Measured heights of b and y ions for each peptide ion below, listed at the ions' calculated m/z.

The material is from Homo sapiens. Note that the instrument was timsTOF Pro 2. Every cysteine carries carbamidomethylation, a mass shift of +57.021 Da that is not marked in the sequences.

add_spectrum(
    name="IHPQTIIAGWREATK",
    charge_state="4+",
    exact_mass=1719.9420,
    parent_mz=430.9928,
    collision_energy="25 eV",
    peak_list=[(424.22,93,"y7++"),(459.74,100,"y8++"),(476.26,69,"b4"),(516.29,100,"y9++"),(559.31,67,"b10++"),(577.31,34,"b5"),(847.44,36,"y7"),(918.48,40,"y8")]
)

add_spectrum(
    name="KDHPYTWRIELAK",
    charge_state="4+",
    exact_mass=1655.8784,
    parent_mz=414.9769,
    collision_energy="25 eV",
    peak_list=[(331.23,34,"y3"),(381.19,35,"b3"),(458.27,43,"y7++"),(460.28,44,"y4"),(478.24,35,"b4"),(508.80,90,"y8++"),(573.36,37,"y5"),(590.33,100,"y9++"),(638.86,44,"y10++"),(641.30,66,"b5"),(663.83,58,"b10++"),(915.54,27,"y7"),(1016.59,22,"y8"),(1084.53,4,"b8"),(1179.65,18,"y9")]
)

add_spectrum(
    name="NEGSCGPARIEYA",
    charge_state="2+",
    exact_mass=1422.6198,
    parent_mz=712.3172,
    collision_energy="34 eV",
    peak_list=[(244.09,86,"b2"),(382.16,100,"y3"),(548.18,43,"b5"),(651.35,51,"y5"),(702.25,80,"b7"),(819.44,46,"y7"),(876.46,16,"y8"),(929.39,57,"b9"),(1036.49,26,"y9"),(1042.47,57,"b10"),(1171.52,45,"b11"),(1180.54,32,"y11")]
)

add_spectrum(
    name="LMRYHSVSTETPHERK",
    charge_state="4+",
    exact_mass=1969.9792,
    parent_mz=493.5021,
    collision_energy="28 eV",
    peak_list=[(333.69,98,"y5++"),(351.18,76,"b5++"),(384.21,67,"y6++"),(394.70,65,"b6++"),(432.26,5,"y3"),(444.23,80,"b7++"),(448.73,63,"y7++"),(499.26,80,"y8++"),(542.77,51,"y9++"),(569.32,45,"y4"),(592.31,100,"y10++"),(602.79,73,"b10++"),(666.37,60,"y5"),(701.36,34,"b5"),(788.39,54,"b6"),(887.46,41,"b7"),(896.46,34,"y7"),(1075.54,24,"b9"),(1084.54,29,"y9")]
)

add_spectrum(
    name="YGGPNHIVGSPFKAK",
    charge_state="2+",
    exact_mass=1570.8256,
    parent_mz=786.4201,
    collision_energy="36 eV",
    peak_list=[(590.37,69,"y5"),(626.27,74,"b6"),(734.42,65,"y7"),(739.35,64,"b7"),(833.49,100,"y8"),(1083.63,79,"y10"),(1226.60,19,"b12"),(1351.75,50,"y13"),(1354.69,75,"b13")]
)

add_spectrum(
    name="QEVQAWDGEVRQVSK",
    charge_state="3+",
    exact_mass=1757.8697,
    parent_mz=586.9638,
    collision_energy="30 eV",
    peak_list=[(357.18,22,"b3"),(451.76,21,"y8++"),(461.27,37,"y4"),(509.27,28,"y9++"),(556.27,7,"b5"),(602.31,70,"y10++"),(617.37,13,"y5"),(637.83,63,"y11++"),(701.86,100,"y12++"),(713.84,15,"b12++"),(716.44,26,"y6"),(751.39,46,"y13++"),(806.89,11,"b14++"),(815.91,17,"y14++"),(845.48,11,"y7"),(902.51,12,"y8"),(1017.53,6,"y9"),(1274.65,16,"y11")]
)